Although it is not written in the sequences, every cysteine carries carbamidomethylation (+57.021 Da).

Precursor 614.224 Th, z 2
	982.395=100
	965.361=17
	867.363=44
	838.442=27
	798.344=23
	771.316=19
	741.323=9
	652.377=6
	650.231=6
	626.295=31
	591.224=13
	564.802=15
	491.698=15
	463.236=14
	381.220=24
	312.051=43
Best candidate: FDS[Phospho]GDYNMAK (confident)
Modified residues: phosphorylation on S3
Monoisotopic mass: 1226.4315 Da
Matched intensity: 58%
What each peak is:
y9-H3PO4 982.395
y8-H3PO4 867.363
y5 626.295
y7 798.344
y9-H3PO4++ 491.698
y4 463.236
y6 741.323

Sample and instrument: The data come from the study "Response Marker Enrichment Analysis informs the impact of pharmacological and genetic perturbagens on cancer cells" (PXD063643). Biological source: Homo sapiens. The sample: strain: P31/FUJ; material: acute myeloid leukaemia cell line cells; health: acute myeloid leukaemia; treatment: cytarabine; dose: 2 µM; time: 24 h; extract: phosphopeptide enrichment (TiO2). Protease for the digest: trypsin. Instrument used: Q Exactive.